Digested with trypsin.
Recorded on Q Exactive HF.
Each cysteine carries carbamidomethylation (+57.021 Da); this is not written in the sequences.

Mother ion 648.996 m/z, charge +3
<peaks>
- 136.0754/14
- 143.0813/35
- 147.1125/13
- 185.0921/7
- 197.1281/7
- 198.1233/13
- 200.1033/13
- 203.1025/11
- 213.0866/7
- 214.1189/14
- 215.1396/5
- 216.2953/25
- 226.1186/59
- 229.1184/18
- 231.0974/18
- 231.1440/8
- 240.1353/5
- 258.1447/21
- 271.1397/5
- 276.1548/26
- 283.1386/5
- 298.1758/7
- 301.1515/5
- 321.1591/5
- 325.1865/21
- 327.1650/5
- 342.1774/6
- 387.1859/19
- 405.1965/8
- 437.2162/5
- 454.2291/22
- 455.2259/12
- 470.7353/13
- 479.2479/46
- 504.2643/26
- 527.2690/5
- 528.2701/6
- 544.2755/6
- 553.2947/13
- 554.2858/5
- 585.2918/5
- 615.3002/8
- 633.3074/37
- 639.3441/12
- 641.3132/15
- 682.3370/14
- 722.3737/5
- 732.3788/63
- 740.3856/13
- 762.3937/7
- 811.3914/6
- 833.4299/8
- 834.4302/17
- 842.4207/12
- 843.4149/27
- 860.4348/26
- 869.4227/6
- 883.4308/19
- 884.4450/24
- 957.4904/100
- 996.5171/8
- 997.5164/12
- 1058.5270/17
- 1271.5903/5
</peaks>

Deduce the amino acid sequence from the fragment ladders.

Precursor m/z 648.996 at 3+ works out to 1943.966 Da neutral mass.

y ladder, starting at 19.018 for water plus a proton, read from the C-terminus:
y1 147.1125: +128.0947 = K
y2 276.1548: +129.0423 = E
y3 405.1965: +129.0417 = E
y4 504.2643: +99.0678 = V
y5 633.3074: +129.0431 = E
y6 732.3788: +99.0714 = V
y7 860.4348: +128.0560 = Q
y8 957.4904: +97.0556 = P
y9 1058.5270: +101.0366 = T
Beyond the last y ion, up to the whole peptide (MH+): 886.45 = a stretch that the mass alone does not identify

b series, N-terminal end first, starting from the mass of a proton (1.007):
b2 143.0813: +142.0740 = tentatively A + A
b3 214.1189: +71.0376 = A
b4 342.1774: +128.0585 = Q
b6 544.2755: +202.0981 = tentatively T + T

From b 544.2755, y 1058.5270 and the neutral mass: 343.18 = a stretch that the mass alone does not identify

What the steps support is [142.0740 Da]AQ[202.0981 Da][343.18 Da]TPQVEVEEK; they leave the rest open.

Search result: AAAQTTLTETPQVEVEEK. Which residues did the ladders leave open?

142.0740 Da is AA, whose residues add up to 142.074.
202.0981 Da is TT, whose residues add up to 202.095.
343.18 Da is LTE, whose residues add up to 343.174.
Calculated mass 1943.969 Da; observed 1943.966 Da.

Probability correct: 99%
Identified fragments:
147.1125 → y1
276.1548 → y2
405.1965 → y3
203.1025 → y3^2+
504.2643 → y4
633.3074 → y5
732.3788 → y6
860.4348 → y7
957.4904 → y8
479.2479 → y8^2+
1058.5270 → y9
143.0813 → b2
214.1189 → b3
342.1774 → b4
544.2755 → b6
258.1447 → y2-H2O
387.1859 → y3-H2O
615.3002 → y5-H2O
842.4207 → y7-H2O
843.4149 → y7-NH3
470.7353 → y8-NH3^2+
585.2918 → y10-H2O^2+
1271.5903 → y11-NH3
639.3441 → b7-H2O
740.3856 → b8-H2O
197.1281 → int(TL-H2O)
198.1233 → int(PQ-CO)
200.1033 → int(AQ)
213.0866 → int(TE-H2O)
215.1396 → int(TL)
226.1186 → int(PQ)
229.1184 → int(VE)
231.0974 → int(TE)
271.1397 → int(AAQ)
283.1386 → int(AQT-H2O)
301.1515 → int(AQT)
325.1865 → int(PQV)
327.1650 → int(TPQ)
454.2291 → int(PQVE)
553.2947 → int(PQVEV)
682.3370 → int(PQVEVE)
Apparently also in the isolation window: RQQNNIELIASENVVSK (3+, m/z 648.02): b4 527.2690, b5 641.3132, y7 762.3937, y8 833.4299, b7 883.4308, b8 996.5171